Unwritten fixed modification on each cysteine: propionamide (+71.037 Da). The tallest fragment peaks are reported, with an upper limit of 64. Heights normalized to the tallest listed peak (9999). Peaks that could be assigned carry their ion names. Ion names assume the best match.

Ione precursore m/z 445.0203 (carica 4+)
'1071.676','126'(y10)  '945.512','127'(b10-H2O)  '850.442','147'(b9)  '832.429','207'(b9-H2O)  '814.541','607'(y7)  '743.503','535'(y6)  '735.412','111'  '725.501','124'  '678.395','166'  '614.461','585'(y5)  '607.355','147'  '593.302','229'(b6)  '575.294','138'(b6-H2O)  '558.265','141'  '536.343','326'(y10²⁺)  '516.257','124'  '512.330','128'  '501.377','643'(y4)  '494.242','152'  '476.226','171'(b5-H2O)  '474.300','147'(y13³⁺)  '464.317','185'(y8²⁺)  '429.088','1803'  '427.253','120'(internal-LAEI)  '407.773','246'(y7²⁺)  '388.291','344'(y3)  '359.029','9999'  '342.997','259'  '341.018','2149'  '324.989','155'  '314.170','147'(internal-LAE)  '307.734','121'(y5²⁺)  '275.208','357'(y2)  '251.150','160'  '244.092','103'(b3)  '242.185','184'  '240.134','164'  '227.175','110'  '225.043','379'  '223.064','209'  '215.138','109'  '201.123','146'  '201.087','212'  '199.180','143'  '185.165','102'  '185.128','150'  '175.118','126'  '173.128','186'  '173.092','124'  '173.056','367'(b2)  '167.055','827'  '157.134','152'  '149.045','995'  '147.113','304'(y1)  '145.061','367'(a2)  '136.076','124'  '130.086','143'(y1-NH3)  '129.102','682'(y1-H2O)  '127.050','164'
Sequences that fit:
  DGALHVIGSLAEILLKK - 99%
Mods: none; Bonds covered: 13 of 16; From protein: Importin-8 (IPO8, O15397); Residues the ladder does not order: D1-G2, H5-V6, G8-S9

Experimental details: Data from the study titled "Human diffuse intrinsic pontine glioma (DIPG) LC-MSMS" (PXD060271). Sample from Homo sapiens. Digestion enzyme: trypsin. Instrument: Q Exactive HF, HCD.